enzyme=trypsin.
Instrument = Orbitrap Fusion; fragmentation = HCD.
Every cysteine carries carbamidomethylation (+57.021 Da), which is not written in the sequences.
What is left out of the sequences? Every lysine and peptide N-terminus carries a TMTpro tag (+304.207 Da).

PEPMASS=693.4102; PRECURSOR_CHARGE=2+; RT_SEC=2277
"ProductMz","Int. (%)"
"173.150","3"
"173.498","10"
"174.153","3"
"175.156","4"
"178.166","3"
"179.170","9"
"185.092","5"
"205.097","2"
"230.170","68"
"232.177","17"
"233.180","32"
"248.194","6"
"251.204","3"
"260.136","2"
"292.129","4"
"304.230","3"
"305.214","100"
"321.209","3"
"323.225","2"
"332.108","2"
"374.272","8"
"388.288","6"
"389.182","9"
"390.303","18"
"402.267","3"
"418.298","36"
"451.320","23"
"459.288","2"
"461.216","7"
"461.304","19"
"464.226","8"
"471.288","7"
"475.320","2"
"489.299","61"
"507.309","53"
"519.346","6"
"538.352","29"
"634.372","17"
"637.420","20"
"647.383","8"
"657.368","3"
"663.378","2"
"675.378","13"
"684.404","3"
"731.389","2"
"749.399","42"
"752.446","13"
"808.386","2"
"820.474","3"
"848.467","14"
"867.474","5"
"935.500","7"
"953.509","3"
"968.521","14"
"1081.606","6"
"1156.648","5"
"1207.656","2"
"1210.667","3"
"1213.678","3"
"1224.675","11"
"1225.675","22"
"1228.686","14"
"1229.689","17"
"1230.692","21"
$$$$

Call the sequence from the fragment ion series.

Neutral mass 1384.806 Da (precursor m/z 693.4102, 2+).

The y series is read from the C-terminus and starts from water plus a proton (19.018):
y1 451.320: +432.302 = K(+304.21)
y2 538.352: +87.032 = S
y3 637.420: +99.068 = V
y4 752.446: +115.026 = D
y5 867.474: +115.028 = D
y6 968.521: +101.047 = T
Subtracting the last y ion from MH+: 417.29 = L/I with the terminal +304.21

For the b series, read from the N-terminus and start from a proton (1.007):
b1 418.298: +417.291 = L/I with the terminal +304.21
b2 519.346: +101.048 = T
b3 634.372: +115.026 = D
b4 749.399: +115.027 = D
b5 848.467: +99.068 = V
b6 935.500: +87.033 = S
The whole peptide (MH+ - H2O) lies 432.30 above the last b ion, matching K(+304.21)

The match is LTDDVSK (calculated mass 1384.806 Da). These steps cannot tell L from I.

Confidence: near certain, 99%
Fragment assignments: 451.320 = y1; 538.352 = y2; 637.420 = y3; 752.446 = y4; 867.474 = y5; 968.521 = y6; 418.298 = b1; 519.346 = b2; 634.372 = b3; 749.399 = b4; 848.467 = b5; 935.500 = b6; 731.389 = b4-H2O; 390.303 = a1; 820.474 = a5; 684.404 = precursor-H2O²⁺; 332.108 = int. TDD; 305.214 = whole tag